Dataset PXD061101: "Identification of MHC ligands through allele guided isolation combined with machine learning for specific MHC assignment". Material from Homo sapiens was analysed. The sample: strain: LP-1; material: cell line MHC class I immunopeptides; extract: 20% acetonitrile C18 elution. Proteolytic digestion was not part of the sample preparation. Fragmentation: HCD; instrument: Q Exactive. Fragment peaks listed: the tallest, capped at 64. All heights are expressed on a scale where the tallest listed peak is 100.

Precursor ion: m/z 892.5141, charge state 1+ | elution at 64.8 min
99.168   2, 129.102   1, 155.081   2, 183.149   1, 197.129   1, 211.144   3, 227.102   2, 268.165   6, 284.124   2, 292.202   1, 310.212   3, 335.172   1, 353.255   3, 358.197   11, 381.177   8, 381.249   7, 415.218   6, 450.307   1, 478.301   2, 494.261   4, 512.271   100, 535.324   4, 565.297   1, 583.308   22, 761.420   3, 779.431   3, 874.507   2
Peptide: LPVAPGPEL (confidence 99%)
Elemental formula: C42H69N9O12; Monoisotopic mass: 891.5066 Da; Precursor error: +0.3 ppm; Matched intensity: 97%; Organism: Homo sapiens; Measured neutral mass: 891.507 Da
Labelled peaks:
99.168   2 "none", 129.102   1 "none", 155.081   2 "internal PG", 183.149   1 "a2+", 197.129   1 "internal PV", 211.144   3 "b2+", 227.102   2 "internal PE", 268.165   6 "internal PVA", 284.124   2 "internal GPE", 292.202   1 "none", 310.212   3 "b3+", 335.172   1 "none", 353.255   3 "a4+", 358.197   11 "y3+", 381.177   8 "internal PGPE", 381.249   7 "b4+", 415.218   6 "y4+", 450.307   1 "a5+", 478.301   2 "b5+", 494.261   4 "y5-H2O+", 512.271   100 "y5+", 535.324   4 "b6+", 565.297   1 "y6-H2O+", 583.308   22 "y6+", 761.420   3 "b8+", 779.431   3 "y8+", 874.507   2 "parent-H2O+"